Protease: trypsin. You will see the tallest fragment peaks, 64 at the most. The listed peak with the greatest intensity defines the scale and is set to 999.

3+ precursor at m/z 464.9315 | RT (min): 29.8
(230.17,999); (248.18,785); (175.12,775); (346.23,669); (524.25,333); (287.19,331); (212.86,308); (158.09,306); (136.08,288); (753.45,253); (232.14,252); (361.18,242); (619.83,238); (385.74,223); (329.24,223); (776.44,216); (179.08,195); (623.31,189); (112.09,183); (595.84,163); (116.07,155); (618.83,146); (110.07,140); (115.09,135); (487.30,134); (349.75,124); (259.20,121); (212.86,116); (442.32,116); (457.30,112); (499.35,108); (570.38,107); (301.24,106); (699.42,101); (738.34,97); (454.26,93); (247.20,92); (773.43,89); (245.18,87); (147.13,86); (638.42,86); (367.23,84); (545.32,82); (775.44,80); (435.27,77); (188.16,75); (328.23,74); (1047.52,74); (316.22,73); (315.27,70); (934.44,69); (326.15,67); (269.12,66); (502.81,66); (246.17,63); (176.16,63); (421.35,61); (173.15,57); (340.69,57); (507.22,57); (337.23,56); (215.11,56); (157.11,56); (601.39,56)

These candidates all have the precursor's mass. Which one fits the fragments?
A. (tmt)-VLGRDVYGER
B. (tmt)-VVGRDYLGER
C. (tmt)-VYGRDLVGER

Option A.

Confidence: high, 99%
Marked peaks: 112.09 -> imm. R-NH3, 136.08 -> imm. Y, 157.11 -> y_1-H2O, 158.09 -> y_1-NH3, 175.12 -> y_1, 230.17 -> tag ion, 301.24 -> a_1, 328.23 -> b_4++, 329.24 -> b_1, 361.18 -> y_3, 385.74 -> b_5++, 435.27 -> b_6++, 442.32 -> b_2, 499.35 -> b_3, 507.22 -> y_4-NH3, 524.25 -> y_4, 545.32 -> b_8++, 623.31 -> y_5, 638.42 -> b_4-NH3, 738.34 -> y_6, 753.45 -> b_5-NH3, 934.44 -> y_8-NH3, 1047.52 -> y_9-NH3